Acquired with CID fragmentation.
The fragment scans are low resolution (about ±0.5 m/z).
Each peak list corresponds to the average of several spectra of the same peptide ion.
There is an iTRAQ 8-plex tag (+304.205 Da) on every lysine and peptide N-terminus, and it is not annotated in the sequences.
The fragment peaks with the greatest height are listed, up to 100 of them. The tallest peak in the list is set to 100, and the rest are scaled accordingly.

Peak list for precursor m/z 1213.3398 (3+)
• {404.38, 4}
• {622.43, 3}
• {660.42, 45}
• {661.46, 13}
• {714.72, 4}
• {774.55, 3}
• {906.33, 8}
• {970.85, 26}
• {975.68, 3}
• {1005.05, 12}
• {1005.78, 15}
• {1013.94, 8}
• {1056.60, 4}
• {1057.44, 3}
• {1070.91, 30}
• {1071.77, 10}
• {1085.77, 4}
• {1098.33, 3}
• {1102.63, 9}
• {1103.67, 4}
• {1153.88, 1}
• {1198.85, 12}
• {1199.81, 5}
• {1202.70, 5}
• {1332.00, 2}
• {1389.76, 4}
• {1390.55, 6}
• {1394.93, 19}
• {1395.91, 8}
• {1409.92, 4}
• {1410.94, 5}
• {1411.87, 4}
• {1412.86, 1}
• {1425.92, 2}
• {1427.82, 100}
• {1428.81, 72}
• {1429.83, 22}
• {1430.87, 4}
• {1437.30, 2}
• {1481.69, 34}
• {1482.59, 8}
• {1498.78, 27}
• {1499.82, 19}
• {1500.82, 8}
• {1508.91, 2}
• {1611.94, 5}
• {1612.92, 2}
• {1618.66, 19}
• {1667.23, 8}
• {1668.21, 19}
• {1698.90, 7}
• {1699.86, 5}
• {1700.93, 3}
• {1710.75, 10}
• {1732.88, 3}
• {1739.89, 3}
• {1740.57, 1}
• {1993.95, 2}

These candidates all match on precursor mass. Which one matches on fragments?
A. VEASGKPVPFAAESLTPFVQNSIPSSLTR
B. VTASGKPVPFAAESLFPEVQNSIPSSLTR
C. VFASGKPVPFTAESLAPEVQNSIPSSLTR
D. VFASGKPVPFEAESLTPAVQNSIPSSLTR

C, sequence VFASGKPVPFTAESLAPEVQNSIPSSLTR. b and y ions with a match: 5 for A, 8 for B, 19 for C and 9 for D.

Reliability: near certain
Peak identities: 1427.82 y13; 1428.81 y13 isotope; 660.42 y6; 1481.69 b23-NH3 2+ or y14-NH3; 1070.91 b15 2+; 1498.78 y14; 970.85 b13 2+; 1394.93 b8; 1499.82 y14 isotope; 661.46 y6 isotope; 1198.85 b6; 1005.05 b14-H2O 2+; 1102.63 y10; 1013.94 b14 2+; 1395.91 b8 isotope; 1698.90 y16; 1199.81 b6 isotope; 1699.86 y16 isotope; 1611.94 y15; 1103.67 y10 isotope; 714.72 y13 2+; 1409.92 y13-H2O; 1389.76 b21 2+; 404.38 b1; 622.43 b3; 1612.92 y15 isotope; 1508.91 y26 2+